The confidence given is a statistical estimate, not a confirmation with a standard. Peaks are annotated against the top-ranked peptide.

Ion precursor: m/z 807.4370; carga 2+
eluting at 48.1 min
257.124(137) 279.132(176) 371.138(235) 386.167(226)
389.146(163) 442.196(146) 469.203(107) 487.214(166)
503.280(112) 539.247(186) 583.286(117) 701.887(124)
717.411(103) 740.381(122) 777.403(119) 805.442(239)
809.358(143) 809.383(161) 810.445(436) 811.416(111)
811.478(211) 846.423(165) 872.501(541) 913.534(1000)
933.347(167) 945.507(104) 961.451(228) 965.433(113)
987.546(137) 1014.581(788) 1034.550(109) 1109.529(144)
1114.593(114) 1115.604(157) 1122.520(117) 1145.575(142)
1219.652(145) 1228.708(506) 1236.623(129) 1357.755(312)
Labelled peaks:
503.280: y5
717.411: y7 +TL
913.534: y9 +PV
1014.581: y10 +T
1228.708: y12 +TL
1357.755: y13 +E
257.124: b3 +NAA
386.167: b4 +E
487.214: b5 +T
469.203: b5-18
Top hit: NAAETLTPVTLELGGK
Match confidence: very likely, 90%
Chemical formula: C70H120N18O25
Mass error: -4.8 ppm
Matched intensity: 40%
Backbone bonds with an ion: 7 of 15
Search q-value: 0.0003
Measured neutral mass: 1612.859 Da
Order not shown by the fragments: N1-A3, P8-V9, T10-L11, E12-K16

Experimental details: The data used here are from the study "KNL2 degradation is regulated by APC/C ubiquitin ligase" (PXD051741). The origin of the sample is Arabidopsis thaliana. Sample conditions: extract: IgG bead affinity purification, in-gel tryptic digest. Digestion: trypsin. Data were collected on maXis.